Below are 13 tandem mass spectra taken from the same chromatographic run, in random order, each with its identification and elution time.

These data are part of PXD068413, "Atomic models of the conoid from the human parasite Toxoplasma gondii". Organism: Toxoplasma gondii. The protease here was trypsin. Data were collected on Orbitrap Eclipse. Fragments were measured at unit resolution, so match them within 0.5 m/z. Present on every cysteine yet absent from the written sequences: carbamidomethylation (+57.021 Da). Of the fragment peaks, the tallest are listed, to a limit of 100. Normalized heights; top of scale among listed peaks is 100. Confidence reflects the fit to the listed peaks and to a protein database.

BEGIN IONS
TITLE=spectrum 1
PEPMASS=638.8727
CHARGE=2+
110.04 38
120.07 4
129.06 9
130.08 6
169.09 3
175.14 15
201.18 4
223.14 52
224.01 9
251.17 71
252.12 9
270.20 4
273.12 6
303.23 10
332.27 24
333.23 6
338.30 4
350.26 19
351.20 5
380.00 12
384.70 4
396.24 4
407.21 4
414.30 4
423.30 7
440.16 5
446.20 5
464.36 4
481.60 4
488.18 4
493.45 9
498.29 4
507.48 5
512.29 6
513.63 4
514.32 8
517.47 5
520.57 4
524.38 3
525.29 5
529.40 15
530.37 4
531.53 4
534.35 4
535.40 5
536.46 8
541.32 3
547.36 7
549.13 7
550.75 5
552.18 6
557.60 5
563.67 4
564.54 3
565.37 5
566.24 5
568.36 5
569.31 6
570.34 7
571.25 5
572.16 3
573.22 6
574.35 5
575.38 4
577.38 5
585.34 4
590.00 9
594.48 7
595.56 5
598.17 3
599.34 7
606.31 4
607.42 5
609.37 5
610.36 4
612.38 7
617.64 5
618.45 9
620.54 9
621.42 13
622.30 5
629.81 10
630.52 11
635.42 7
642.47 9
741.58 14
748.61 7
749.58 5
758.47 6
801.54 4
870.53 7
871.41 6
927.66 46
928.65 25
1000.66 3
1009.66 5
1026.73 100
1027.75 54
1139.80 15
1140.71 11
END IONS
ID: HLVGEVLPEKR, 99%
Annotated peaks:
y1: 175.14
y2: 303.23
y4: 529.40
y5: 642.47
y6: 741.58
y7: 870.53
y8: 927.66
y9: 1026.73
y10: 1139.80
b2: 251.17
b3: 350.26
b5: 536.46
b6: 635.42
b7: 748.61
y3-18: 414.30
y9-17: 1009.66
b3-18: 332.27
b6-17: 618.45
a2: 223.14
a6: 607.42
prec-18(2+): 629.81
b3 M+1: 351.20
y4 M+1: 530.37
y8 M+1: 928.65
y9 M+1: 1027.75
y10 M+1: 1140.71
RT (min): 21.6

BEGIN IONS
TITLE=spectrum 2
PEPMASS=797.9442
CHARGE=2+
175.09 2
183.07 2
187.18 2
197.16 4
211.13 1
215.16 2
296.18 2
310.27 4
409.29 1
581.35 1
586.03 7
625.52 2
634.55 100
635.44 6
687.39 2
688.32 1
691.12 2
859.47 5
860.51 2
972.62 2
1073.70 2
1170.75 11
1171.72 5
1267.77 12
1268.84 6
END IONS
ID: LTLPPTLGDQTSPVR, 99%
Annotated peaks:
y1: 175.09
y6: 687.39
y8: 859.47
y9: 972.62
y10: 1073.70
y11: 1170.75
y11(2+): 586.03
y12: 1267.77
y12(2+): 634.55
y13(2+): 691.12
b2: 215.16
y12-18(2+): 625.52
b2-18: 197.16
b3-18: 310.27
a2: 187.18
y6 M+1: 688.32
y8 M+1: 860.51
y11 M+1: 1171.72
y12 M+1: 1268.84
RT (min): 67.1

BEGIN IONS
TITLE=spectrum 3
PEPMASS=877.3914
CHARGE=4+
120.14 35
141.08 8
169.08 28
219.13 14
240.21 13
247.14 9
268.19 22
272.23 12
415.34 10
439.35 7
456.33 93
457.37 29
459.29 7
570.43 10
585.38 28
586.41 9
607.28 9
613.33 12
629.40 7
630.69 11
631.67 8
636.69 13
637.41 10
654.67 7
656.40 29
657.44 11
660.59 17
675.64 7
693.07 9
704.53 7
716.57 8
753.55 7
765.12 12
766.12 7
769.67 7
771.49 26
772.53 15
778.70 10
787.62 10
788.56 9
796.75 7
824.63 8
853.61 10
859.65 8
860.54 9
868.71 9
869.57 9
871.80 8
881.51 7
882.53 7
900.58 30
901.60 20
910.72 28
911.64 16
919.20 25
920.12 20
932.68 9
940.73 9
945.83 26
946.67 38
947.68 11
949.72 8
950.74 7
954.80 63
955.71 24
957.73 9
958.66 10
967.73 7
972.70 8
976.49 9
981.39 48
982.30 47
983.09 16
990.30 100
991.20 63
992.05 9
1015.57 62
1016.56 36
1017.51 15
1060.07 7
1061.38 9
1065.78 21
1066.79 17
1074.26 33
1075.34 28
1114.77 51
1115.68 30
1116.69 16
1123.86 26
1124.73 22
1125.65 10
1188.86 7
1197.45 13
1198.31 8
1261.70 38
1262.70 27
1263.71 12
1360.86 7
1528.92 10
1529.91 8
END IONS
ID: QGTGYM[Oxidation]VGHHTMSSTMGGAAPAVFVDEDAEPSPR, 85%; alternatively QGTGYMVGHHTM[Oxidation]SSTMGGAAPAVFVDEDAEPSPR, 5%; alternatively QGTGYMVGHHTMSSTM[Oxidation]GGAAPAVFVDEDAEPSPR, 5%
The fragments leave the site open.
Annotated peaks for the first candidate:
y2: 272.23
y4: 456.33
y5: 585.38
y6: 656.40
y7: 771.49
y8: 900.58
y9: 1015.57
y11: 1261.70
y12: 1360.86
y14: 1528.92
y14(2+): 765.12
y19(2+): 958.66
b15(2+): 796.75
b18(3+): 613.33
b19(2+): 954.80
b20(2+): 990.30
b21(3+): 693.07
b22(2+): 1074.26
b23(2+): 1123.86
b24(2+): 1197.45
y4-17: 439.35
y8-18: 882.53
y19-18(2+): 949.72
b17-18(2+): 881.51
b18(2+) or y27(3+): 919.20
y10 or b23-18(2+): 1114.77
Imm-F: 120.14
y4 M+1: 457.37
y5 M+1: 586.41
y6 M+1: 657.44
y7 M+1: 772.53
y8 M+1: 901.60
y9 M+1: 1016.56
y11 M+1: 1262.70
y14 M+1: 1529.91
RT (min): 60.3

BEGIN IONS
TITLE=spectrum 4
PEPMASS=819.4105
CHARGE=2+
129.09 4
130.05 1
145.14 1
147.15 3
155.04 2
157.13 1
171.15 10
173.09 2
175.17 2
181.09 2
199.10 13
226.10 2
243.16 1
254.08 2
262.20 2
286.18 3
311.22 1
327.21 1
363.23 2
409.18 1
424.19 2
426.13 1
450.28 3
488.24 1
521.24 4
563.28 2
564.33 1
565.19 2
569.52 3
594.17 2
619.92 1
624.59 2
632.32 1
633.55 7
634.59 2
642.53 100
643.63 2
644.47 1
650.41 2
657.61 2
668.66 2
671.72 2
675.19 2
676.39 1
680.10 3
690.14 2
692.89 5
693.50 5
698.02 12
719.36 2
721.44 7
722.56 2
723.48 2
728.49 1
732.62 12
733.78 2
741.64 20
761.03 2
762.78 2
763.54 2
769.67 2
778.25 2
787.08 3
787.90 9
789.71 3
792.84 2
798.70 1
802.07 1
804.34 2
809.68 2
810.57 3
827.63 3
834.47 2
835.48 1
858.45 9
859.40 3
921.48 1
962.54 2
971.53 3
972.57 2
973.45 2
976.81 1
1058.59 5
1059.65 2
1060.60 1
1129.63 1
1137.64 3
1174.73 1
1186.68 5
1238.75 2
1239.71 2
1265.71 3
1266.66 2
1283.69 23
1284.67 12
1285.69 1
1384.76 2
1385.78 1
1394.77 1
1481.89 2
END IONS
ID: GVPTPGASLHAEASTDK, 99%
Annotated peaks:
y1: 147.15
y2: 262.20
y4: 450.28
y5: 521.24
y7: 721.44
y8: 858.45
y9: 971.53
y10: 1058.59
y12: 1186.68
y13: 1283.69
y13(2+): 642.53
y14(2+): 692.89
y15: 1481.89
y15(2+): 741.64
y13-18: 1265.71
y15-18(2+): 732.62
prec-18(2+): 810.57
y7 M+1: 722.56
y8 M+1: 859.40
y9 M+1: 972.57
y10 M+1: 1059.65
y13 M+1: 1284.67
RT (min): 27.3

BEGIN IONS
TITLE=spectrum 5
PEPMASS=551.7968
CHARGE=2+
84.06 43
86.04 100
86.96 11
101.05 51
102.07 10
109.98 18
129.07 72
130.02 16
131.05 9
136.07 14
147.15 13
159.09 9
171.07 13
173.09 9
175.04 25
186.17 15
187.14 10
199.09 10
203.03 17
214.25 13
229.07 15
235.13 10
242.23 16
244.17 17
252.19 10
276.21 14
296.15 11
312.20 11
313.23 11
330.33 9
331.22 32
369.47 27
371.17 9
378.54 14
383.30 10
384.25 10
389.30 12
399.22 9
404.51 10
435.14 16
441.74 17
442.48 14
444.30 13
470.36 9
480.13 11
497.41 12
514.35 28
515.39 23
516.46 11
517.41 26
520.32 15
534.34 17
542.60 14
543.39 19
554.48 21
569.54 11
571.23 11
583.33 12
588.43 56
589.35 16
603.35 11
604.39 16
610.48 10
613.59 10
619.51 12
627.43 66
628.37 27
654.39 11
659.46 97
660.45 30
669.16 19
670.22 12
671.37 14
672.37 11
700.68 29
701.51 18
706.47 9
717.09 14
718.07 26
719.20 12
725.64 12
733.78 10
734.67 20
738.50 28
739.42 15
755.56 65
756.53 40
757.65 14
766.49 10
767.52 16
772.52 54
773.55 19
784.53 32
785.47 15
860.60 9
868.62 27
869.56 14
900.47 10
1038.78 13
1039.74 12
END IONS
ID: SDQLAAQITR, 99%
Annotated peaks:
y2: 276.21
y3: 389.30
y4: 517.41
y5: 588.43
y6: 659.46
y7: 772.52
b3: 331.22
b4: 444.30
y7-17: 755.56
y1 or a2: 175.04
Imm-L/I: 86.04
y5 M+1: 589.35
y6 M+1: 660.45
y7-17 M+1: 756.53
y7 M+1: 773.55
RT (min): 28.3

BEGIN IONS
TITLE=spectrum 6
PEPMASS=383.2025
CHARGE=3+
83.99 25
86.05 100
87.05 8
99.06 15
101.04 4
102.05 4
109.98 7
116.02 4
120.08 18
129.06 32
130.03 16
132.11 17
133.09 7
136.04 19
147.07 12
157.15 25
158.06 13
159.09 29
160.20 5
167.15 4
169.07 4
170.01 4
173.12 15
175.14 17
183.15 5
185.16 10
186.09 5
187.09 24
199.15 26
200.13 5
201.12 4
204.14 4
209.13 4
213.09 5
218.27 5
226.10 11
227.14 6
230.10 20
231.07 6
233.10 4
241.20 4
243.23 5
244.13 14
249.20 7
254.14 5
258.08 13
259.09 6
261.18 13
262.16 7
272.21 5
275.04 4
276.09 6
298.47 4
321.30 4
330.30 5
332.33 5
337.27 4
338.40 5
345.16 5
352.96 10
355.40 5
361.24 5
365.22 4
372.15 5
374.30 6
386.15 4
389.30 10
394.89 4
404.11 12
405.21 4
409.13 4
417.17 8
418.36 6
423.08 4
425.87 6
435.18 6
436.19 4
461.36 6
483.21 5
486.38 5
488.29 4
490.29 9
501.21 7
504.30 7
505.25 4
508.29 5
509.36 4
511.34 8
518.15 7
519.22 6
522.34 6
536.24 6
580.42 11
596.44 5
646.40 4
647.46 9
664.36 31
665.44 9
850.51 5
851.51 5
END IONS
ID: LLAWCDKNK, 99%
Annotated peaks:
y1: 147.07
y2: 261.18
y3: 389.30
y4: 504.30
y5: 664.36
y6: 850.51
y1-18: 129.06
a2: 199.15
Imm-L/I: 86.05
Imm-W: 159.09
y5 M+1: 665.44
RT (min): 23.3

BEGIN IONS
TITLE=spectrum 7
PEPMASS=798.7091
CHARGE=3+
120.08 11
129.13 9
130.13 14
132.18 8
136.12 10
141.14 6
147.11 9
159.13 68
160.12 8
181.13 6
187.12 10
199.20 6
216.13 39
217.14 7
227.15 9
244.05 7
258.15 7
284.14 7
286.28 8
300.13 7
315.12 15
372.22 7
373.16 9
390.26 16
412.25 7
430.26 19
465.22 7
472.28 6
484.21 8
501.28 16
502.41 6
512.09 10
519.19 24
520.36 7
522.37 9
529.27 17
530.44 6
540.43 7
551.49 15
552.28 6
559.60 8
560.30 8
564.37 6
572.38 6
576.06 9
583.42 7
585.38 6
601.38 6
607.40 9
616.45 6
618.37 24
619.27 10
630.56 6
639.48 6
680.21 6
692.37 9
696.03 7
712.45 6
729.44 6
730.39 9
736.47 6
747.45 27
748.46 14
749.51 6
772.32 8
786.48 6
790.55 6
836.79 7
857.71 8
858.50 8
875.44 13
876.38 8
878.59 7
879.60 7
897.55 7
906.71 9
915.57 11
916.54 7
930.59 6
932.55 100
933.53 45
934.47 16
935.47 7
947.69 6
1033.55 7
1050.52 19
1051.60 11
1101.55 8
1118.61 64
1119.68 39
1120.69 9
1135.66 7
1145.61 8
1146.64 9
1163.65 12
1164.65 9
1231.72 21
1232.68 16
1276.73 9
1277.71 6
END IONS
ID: SQVDVYGEDGLLWGQEVENEK, 99%
Annotated peaks:
y1: 147.11
y3: 390.26
y4: 519.19
y5: 618.37
y6: 747.45
y7: 875.44
y8: 932.55
y9: 1118.61
y10: 1231.72
y10(2+): 616.45
b2: 216.13
b3: 315.12
b4: 430.26
b5: 529.27
b6: 692.37
b8: 878.59
b10: 1050.52
b11: 1163.65
b12: 1276.73
y1-18: 129.13
y1-17: 130.13
y2-18: 258.15
y3-18: 372.22
y5-17: 601.38
y6-18: 729.44
y6-17: 730.39
y7-17: 858.50
y8-17: 915.57
y9-17: 1101.55
y10-18(2+): 607.40
b2-17: 199.20
b4-18: 412.25
y4-18 or a5: 501.28
Imm-Y: 136.12
Imm-W: 159.13
y4 M+1: 520.36
b5 M+1: 530.44
y5 M+1: 619.27
y6 M+1: 748.46
y7 M+1: 876.38
y8-17 M+1: 916.54
b10 M+1: 1051.60
y9 M+1: 1119.68
b11 M+1: 1164.65
y10 M+1: 1232.68
b12 M+1: 1277.71
RT (min): 81.5

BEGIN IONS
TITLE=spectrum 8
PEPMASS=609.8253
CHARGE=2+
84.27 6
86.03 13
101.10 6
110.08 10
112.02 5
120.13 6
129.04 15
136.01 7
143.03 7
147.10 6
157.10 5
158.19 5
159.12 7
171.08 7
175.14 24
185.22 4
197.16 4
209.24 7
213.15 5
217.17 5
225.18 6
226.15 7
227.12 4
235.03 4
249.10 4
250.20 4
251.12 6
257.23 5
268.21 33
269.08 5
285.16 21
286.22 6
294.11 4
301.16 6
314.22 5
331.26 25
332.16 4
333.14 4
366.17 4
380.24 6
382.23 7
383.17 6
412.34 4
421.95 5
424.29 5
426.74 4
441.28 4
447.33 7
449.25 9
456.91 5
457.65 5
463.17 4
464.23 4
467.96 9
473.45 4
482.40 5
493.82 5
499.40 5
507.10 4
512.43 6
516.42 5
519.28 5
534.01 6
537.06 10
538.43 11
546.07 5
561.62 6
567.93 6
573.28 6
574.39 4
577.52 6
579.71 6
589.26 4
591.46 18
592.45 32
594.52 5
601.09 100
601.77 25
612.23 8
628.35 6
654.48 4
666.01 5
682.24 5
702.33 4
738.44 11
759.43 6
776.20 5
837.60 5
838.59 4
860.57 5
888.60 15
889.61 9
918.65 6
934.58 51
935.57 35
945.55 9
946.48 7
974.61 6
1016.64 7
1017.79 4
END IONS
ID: QRPVFMEGVR, 99%
Annotated peaks:
y1: 175.14
y3: 331.26
y5: 591.46
y6: 738.44
y7: 837.60
y8: 934.58
y8(2+): 467.96
b2: 285.16
b3: 382.23
b5: 628.35
b6: 759.43
b7: 888.60
b8: 945.55
y1-17: 158.19
y3-17: 314.22
y9-18(2+): 537.06
b2-17: 268.21
a1: 101.10
prec-18(2+): 601.09
Imm-F: 120.13
b7 M+1: 889.61
y8 M+1: 935.57
b8 M+1: 946.48
RT (min): 29.6

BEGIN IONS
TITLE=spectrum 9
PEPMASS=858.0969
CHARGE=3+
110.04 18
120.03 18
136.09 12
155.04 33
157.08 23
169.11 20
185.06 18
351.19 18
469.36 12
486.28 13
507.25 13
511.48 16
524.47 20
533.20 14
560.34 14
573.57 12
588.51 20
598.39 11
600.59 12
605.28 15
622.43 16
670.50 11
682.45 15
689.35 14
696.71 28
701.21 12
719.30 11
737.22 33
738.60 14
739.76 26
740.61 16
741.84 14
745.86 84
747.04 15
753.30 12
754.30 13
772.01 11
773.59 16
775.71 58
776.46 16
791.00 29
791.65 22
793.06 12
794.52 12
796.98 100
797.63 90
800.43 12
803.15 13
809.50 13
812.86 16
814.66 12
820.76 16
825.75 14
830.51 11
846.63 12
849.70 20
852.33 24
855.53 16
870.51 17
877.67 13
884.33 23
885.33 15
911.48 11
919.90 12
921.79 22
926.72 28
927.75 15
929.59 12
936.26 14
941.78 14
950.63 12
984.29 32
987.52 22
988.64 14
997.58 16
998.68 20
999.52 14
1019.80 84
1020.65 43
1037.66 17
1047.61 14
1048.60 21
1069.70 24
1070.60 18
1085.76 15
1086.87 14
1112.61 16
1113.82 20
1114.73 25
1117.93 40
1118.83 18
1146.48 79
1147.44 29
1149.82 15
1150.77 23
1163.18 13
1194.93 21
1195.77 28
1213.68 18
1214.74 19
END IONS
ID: IAPGPVADLFLHQTDLFDDNM[Oxidation]VK, 99%
Annotated peaks:
y4: 507.25
y5: 622.43
y6: 737.22
y7: 884.33
y8: 997.58
y9: 1112.61
y15(2+): 926.72
y16(2+): 984.29
y17(2+): 1019.80
y19(2+): 1117.93
y19(3+): 745.86
y20(2+): 1146.48
y21(2+): 1194.93
b2: 185.06
y5-17: 605.28
y6-18: 719.30
a2: 157.08
prec-18(3+): 852.33
Imm-H: 110.04
Imm-F: 120.03
y7 M+1: 885.33
RT (min): 97.3

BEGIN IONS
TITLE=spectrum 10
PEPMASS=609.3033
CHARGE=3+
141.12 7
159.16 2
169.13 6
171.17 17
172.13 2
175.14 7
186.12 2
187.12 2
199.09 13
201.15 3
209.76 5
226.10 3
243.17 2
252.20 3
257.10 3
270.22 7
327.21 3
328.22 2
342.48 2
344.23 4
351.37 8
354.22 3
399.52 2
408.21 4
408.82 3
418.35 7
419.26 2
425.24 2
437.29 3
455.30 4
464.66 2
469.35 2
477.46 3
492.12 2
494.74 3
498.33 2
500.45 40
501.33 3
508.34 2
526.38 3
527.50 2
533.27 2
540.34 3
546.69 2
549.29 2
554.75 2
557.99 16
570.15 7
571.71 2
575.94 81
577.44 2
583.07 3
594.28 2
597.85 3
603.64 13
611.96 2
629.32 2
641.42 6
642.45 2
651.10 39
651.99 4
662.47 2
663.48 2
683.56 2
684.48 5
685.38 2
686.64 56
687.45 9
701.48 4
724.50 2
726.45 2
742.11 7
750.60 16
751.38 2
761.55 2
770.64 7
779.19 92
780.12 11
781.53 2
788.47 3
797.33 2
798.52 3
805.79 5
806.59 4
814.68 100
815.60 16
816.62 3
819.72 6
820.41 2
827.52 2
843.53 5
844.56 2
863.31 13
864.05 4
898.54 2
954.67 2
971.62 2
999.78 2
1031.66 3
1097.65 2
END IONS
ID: TPAGQAWDALNPADSRR, 99%
Annotated peaks:
y1: 175.14
y3: 418.35
y4: 533.27
y6: 701.48
y9(2+): 500.45
y10(2+): 557.99
y11(2+): 651.10
y12(2+): 686.64
y13(2+): 750.60
y14(2+): 779.19
y15(2+): 814.68
y16(2+): 863.31
y16(3+): 575.94
b2: 199.09
b3: 270.22
b4: 327.21
b5: 455.30
b6: 526.38
b8: 827.52
b9: 898.54
b3-18: 252.20
b5-18: 437.29
b6-18: 508.34
a2: 171.17
prec-18(3+): 603.64
Imm-W: 159.16
y3 M+1: 419.26
RT (min): 50.8

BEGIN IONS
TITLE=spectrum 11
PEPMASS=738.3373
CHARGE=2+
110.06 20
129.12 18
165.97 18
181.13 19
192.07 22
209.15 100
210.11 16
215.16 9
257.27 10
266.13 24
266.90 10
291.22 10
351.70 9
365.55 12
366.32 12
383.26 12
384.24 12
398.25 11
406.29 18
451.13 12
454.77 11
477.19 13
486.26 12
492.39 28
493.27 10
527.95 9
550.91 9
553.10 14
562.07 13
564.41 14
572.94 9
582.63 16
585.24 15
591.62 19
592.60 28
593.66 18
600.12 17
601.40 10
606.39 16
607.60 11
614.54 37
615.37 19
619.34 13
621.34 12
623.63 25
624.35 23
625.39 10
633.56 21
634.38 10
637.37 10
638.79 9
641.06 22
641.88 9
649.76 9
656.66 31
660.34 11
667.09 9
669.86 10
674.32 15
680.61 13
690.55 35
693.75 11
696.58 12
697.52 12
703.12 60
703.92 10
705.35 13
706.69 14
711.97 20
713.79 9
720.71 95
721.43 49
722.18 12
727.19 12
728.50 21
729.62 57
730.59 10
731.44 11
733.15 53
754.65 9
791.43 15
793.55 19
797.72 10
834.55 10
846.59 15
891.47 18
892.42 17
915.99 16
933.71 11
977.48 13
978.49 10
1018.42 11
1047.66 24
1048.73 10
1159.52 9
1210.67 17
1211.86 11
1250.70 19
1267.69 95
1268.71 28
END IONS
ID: AHGYGVYNHADGSK, 99%
Annotated peaks:
y3: 291.22
y4: 406.29
y5: 477.19
y6: 614.54
y7: 728.50
y8: 891.47
y10: 1047.66
y11: 1210.67
y12: 1267.69
y13(2+): 703.12
b2: 209.15
b3: 266.13
b5: 486.26
b6: 585.24
y1-18: 129.12
a2: 181.13
prec-18(2+): 729.62
Imm-H: 110.06
y6 M+1: 615.37
y10 M+1: 1048.73
y11 M+1: 1211.86
y12 M+1: 1268.71
RT (min): 13.0

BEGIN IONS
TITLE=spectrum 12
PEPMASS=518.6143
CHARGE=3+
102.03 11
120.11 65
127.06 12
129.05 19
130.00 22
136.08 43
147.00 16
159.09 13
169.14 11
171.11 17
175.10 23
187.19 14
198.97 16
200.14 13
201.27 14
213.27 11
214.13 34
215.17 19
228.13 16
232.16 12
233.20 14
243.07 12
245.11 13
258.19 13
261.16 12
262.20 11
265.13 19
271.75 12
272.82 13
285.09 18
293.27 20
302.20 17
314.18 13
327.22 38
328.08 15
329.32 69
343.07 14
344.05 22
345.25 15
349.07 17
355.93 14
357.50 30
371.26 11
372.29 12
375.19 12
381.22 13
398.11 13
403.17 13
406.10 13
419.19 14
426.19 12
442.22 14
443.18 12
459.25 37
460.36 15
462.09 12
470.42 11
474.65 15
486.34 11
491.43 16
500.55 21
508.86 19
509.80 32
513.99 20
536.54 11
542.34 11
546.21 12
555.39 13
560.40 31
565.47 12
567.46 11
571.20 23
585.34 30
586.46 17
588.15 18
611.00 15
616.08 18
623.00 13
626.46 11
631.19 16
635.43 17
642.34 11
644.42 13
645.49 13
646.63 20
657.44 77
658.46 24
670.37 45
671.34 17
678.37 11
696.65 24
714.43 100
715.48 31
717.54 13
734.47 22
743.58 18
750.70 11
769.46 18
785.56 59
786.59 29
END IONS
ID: VNIVDEVAGPTNLGR, 99%
Annotated peaks:
y1: 175.10
y2: 232.16
y3: 345.25
y4: 459.25
y5: 560.40
y6: 657.44
y6(2+): 329.32
y7: 714.43
y7(2+): 357.50
y8: 785.56
b2: 214.13
b3: 327.22
b6: 670.37
b7: 769.46
y5-18: 542.34
y4 M+1: 460.36
y6 M+1: 658.46
b6 M+1: 671.34
y7 M+1: 715.48
y8 M+1: 786.59
RT (min): 67.8

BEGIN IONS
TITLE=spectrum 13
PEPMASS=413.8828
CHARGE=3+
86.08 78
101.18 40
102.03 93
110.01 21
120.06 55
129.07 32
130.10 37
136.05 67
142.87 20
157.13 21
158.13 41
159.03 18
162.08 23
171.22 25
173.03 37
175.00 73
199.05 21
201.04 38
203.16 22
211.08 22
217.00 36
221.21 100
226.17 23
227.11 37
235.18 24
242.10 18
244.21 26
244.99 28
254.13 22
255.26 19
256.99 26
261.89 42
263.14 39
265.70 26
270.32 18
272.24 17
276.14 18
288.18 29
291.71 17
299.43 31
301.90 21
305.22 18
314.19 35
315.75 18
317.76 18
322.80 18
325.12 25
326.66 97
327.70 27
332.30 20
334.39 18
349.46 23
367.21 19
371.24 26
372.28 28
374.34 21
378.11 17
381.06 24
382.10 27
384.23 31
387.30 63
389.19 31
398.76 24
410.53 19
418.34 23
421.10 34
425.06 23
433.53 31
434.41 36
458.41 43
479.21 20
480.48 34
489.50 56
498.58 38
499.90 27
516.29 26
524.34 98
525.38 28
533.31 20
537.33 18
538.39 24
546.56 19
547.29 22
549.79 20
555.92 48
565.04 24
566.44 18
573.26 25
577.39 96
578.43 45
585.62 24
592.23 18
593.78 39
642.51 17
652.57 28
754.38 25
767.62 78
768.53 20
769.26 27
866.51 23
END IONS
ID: [Acetyl]-SDEVDKHVLR, 99%
Annotated peaks:
y1: 175.00
y2: 288.18
y3: 387.30
y4: 524.34
y5(2+): 326.66
y6: 767.62
y6(2+): 384.23
y7: 866.51
y8(2+): 498.58
y9(2+): 555.92
b1: 130.10
b9(2+): 533.31
y1-18: 157.13
b2-18: 227.11
a1: 102.03
Imm-L/I: 86.08
Imm-H: 110.01
y4 M+1: 525.38
y6 M+1: 768.53
RT (min): 24.4